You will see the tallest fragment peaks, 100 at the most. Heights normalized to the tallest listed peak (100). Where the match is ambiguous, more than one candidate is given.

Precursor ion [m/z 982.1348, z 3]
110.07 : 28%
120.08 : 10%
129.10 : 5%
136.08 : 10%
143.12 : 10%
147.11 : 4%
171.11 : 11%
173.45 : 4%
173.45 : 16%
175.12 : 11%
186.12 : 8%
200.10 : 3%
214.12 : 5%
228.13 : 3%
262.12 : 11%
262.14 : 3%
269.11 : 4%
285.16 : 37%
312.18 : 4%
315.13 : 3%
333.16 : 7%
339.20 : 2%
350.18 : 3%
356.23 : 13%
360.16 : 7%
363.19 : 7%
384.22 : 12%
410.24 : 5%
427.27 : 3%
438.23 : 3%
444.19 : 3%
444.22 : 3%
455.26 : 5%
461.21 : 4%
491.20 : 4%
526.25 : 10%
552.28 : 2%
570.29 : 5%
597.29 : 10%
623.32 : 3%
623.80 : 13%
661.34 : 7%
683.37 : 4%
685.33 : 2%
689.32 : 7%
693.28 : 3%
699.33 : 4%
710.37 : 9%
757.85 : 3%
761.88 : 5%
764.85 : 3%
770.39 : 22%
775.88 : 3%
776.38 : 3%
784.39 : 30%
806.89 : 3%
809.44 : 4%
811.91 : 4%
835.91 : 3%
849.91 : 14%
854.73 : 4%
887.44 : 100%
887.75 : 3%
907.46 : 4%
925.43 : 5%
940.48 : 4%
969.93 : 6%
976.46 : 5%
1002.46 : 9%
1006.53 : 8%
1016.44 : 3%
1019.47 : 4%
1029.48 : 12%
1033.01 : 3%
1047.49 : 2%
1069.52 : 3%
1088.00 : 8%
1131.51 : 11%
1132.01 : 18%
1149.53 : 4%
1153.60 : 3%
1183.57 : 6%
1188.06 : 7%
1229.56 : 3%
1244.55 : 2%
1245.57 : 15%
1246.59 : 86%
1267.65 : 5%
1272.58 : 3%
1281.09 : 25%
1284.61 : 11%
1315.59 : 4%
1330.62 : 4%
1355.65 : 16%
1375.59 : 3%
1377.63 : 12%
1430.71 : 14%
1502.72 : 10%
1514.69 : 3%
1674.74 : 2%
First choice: GLNVADISHVFNYHMPFDPESYVHR - 99%
Modified residues: none
Calculated monoisotopic mass: 2943.3762 Da
Precursor mass error: +2.1 ppm
Matched intensity: 74%
From protein: RNA helicase (SMUL_2938, A0AA86APR5)
Residues: 314-338
Species: Sulfurospirillum multivorans
Neutral mass: 2943.383 Da
Order not shown by the fragments: G1-L2, P19-E20, S21-V23
Identified fragments:
y1: 175.12
y2: 312.18
y5: 661.34
y7: 887.44
y7^2: 444.22
y8: 1002.46
y9: 1149.53
y10: 1246.59
y10^2: 623.80
y11: 1377.63
y11^2: 689.32
y12: 1514.69
y12^2: 757.85
y15^2: 969.93
y16^2: 1019.47
y17^2: 1088.00
y18^2: 1131.51
y19^2: 1188.06
y20^2: 1245.57
y21^2: 1281.09
y22^2: 1330.62
y23^3: 925.43
b2: 171.11
b3: 285.16
b4: 384.22
b5: 455.26
b6: 570.29
b7: 683.37
b9: 907.46
b10: 1006.53
b11: 1153.60
b12: 1267.65
b13: 1430.71
b14^2: 784.39
b15^2: 849.91
b18^2: 1029.48
y10-NH3: 1229.56
y21-NH3^2: 1272.58
b5-NH3: 438.23
b6-H2O: 552.28
b14-NH3^2: 775.88
a2: 143.12
a4: 356.23
a5: 427.27
parent-NH3^3: 976.46
internal NV-CO: 186.12
internal NV: 214.12
internal LN: 228.13
internal FN: 262.12
internal HM: 269.11
internal PFD: 360.16
internal MPFD: 491.20
immonium H: 110.07
immonium F: 120.08
immonium Y: 136.08
b14-NH3^2+i: 776.38
y18^2+i: 1132.01

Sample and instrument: Species listed for the study: Sulfurospirillum multivorans and Sulfurospirillum cavolei NBRC 109482. The peptides result from digestion with trypsin. Tandem mass spectra were obtained on Orbitrap Fusion by means of HCD fragmentation.